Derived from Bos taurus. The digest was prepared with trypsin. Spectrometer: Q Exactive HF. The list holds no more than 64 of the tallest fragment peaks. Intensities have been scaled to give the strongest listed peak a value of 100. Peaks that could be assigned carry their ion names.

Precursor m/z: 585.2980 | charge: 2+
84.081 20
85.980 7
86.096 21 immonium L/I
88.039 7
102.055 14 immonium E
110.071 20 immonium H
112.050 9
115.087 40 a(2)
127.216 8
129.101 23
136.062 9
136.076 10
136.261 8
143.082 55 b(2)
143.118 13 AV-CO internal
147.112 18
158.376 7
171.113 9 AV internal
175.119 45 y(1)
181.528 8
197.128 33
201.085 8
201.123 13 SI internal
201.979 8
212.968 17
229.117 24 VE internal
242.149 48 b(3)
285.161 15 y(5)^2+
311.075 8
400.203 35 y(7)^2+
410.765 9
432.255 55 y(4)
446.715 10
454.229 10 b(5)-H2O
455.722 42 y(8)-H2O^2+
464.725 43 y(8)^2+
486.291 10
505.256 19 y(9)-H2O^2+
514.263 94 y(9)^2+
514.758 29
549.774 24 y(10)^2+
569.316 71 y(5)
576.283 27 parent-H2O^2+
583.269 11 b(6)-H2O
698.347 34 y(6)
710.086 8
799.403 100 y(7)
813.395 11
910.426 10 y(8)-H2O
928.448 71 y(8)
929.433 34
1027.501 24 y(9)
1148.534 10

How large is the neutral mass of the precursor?
The value is 1168.581 Da, the product of (m/z − 1.00728) and 2.

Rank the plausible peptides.
AAVETEHGSIR
P(correct): 99%
Alternative assignments: none close

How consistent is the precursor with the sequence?
Compared with the calculated m/z (585.2991), the error amounts to -1.9 ppm.